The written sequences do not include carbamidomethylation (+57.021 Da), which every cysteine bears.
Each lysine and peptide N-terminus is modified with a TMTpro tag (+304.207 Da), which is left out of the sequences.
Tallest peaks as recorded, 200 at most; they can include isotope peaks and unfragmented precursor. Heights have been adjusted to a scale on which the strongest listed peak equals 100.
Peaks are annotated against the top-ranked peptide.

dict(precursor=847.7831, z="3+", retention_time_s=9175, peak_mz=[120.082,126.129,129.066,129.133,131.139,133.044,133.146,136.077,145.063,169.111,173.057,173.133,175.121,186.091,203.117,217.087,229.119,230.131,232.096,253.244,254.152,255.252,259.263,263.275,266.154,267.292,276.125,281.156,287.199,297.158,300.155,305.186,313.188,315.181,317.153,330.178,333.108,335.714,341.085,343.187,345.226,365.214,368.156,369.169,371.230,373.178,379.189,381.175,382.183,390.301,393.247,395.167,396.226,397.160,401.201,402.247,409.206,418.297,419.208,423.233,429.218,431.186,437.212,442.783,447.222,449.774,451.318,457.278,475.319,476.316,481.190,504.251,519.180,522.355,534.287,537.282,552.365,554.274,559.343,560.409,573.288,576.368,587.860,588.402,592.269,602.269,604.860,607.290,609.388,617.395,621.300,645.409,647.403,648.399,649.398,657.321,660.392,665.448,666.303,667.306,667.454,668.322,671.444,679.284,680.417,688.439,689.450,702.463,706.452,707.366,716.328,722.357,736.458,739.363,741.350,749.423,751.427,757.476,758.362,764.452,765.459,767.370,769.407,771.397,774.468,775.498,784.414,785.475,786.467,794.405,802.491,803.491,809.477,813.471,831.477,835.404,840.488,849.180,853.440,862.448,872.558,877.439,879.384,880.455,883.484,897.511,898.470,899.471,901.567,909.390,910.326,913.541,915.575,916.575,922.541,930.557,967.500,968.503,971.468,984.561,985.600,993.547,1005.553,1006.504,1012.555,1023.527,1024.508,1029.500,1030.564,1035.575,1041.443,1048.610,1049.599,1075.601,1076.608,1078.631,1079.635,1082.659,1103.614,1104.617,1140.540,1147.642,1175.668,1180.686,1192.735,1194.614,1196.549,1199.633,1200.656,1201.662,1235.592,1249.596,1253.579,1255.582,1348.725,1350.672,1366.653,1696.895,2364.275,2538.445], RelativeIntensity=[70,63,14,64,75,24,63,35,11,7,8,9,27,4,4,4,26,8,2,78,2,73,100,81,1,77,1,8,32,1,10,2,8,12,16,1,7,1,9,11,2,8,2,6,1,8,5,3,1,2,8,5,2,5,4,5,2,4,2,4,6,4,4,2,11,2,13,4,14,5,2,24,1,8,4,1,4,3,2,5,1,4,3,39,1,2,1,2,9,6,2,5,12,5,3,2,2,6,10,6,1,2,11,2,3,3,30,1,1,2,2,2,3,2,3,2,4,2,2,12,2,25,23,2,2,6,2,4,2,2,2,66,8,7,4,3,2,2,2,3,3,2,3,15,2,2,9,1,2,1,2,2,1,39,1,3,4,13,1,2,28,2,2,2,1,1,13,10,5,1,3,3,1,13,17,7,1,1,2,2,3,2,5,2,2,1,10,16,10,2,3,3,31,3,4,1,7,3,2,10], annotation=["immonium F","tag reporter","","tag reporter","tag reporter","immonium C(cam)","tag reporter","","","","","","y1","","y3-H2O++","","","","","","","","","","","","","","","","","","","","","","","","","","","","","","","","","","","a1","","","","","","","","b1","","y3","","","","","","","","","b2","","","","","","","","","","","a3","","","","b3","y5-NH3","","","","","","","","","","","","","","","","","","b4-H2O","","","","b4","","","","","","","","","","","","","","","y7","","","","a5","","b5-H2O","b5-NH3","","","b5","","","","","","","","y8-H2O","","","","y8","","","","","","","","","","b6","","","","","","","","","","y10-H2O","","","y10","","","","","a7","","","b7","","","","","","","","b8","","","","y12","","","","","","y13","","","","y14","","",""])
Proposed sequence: LGITNLCVIGGDGSLTGADTFR
Confidence in the match: secure, 99%
Next best: none found
Theoretical neutral mass: 2540.3229 Da
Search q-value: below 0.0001
Residues whose order the peaks leave open: G11-D12, G13-S14, T16-D19, T20-F21

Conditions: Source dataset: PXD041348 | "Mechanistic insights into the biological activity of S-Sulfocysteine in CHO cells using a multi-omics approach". The biological material was derived from Cricetulus griseus. Cell pellets lysed in RIPA, reduced/alkylated, on-bead trypsin digestion (KingFisher), TMTpro 16plex labeling, mixed, high-pH reversed-phase fractionation; nanoLC on Aurora C18 column with timsTOF Pro in DDA-PASEF positive mode. Experimental condition: run type: fraction series; strain: CHO-K1 GS; material: cells; extract: tryptic peptides, high pH reversed-phase fraction; fraction: fraction 3. Enzyme: trypsin. These spectra were measured on timsTOF Pro.